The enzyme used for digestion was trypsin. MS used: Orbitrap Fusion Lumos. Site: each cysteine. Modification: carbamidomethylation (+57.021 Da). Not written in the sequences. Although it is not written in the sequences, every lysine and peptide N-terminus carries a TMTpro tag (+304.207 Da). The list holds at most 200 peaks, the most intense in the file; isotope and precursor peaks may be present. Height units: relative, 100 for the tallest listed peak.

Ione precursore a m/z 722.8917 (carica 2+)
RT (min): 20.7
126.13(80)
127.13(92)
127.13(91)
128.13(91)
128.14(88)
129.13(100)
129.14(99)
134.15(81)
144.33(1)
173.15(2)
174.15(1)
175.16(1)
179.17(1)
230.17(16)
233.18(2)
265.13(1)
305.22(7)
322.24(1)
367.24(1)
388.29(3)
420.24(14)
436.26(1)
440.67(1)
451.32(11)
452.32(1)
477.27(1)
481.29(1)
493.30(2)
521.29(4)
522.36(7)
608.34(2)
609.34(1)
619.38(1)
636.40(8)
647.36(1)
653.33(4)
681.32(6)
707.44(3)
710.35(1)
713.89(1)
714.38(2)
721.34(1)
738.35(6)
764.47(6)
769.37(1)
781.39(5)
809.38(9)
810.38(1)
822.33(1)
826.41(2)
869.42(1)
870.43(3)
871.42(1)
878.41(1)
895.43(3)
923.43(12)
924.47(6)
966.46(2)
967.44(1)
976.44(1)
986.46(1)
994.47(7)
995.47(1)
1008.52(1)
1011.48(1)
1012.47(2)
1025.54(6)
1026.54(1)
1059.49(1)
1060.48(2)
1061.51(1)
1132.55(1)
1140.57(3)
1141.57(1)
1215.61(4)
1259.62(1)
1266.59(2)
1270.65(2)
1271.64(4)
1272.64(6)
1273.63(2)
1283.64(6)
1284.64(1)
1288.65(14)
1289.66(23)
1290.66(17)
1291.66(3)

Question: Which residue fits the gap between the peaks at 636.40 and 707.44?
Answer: The gap comes to 71.04. The residue that fits is alanine (A), residue mass 71.04.

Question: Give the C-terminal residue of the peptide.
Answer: K = lysine.

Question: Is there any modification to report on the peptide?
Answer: The answer is no.

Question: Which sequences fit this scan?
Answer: DTCGANAK
Conf.: high, 99%

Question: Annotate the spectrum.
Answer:
* 126.13 = reporter ion
* 127.13 = reporter ion
* 127.13 = reporter ion
* 128.13 = reporter ion
* 128.14 = reporter ion
* 129.13 = reporter ion
* 129.14 = reporter ion
* 134.15 = reporter ion
* 305.22 = cleaved tag
* 420.24 = b1
* 451.32 = y1
* 452.32 = y1 iso1
* 493.30 = a2
* 521.29 = b2
* 522.36 = y2
* 619.38 = y3-NH3
* 636.40 = y3
* 653.33 = a3
* 681.32 = b3
* 707.44 = y4
* 710.35 = a4
* 713.89 = precursor-H2O++
* 714.38 = precursor-NH3++
* 738.35 = b4
* 764.47 = y5
* 781.39 = a5
* 809.38 = b5
* 895.43 = a6
* 923.43 = b6
* 994.47 = b7
* 995.47 = b7 iso1
* 1008.52 = y7-NH3
* 1025.54 = y7
* 1026.54 = y7 iso1

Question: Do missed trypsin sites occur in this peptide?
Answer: Missed cleavages: none.